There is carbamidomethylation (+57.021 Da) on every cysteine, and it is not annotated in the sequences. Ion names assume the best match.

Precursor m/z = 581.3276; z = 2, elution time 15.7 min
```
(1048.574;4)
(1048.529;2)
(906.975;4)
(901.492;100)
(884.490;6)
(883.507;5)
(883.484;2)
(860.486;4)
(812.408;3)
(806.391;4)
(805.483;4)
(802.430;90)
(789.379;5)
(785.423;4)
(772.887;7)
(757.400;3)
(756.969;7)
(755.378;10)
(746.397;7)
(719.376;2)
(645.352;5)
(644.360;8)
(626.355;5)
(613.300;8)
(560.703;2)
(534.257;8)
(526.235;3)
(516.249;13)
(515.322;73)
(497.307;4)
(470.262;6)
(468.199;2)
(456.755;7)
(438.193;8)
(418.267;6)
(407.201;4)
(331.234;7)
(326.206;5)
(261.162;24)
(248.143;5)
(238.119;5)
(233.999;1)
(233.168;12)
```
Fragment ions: 233.168 -> a2; 261.162 -> b2; 418.267 -> y4; 497.307 -> y5-H2O; 515.322 -> y5; 626.355 -> y6-H2O; 644.360 -> y6; 802.430 -> y8; 883.484 -> y9-H2O; 901.492 -> y9; 1048.574 -> y10
Peptide candidates:
1) IFVGTEPASLK: 0.99
PTMs: none
Calculated monoisotopic mass: 1160.6441 Da
Matched intensity: 67%
Protein's organism: Akkermansia muciniphila

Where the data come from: Sample species: Akkermansia muciniphila ATCC BAA-835. Peptides were produced with trypsin as the protease. The instrument used was timsTOF Pro.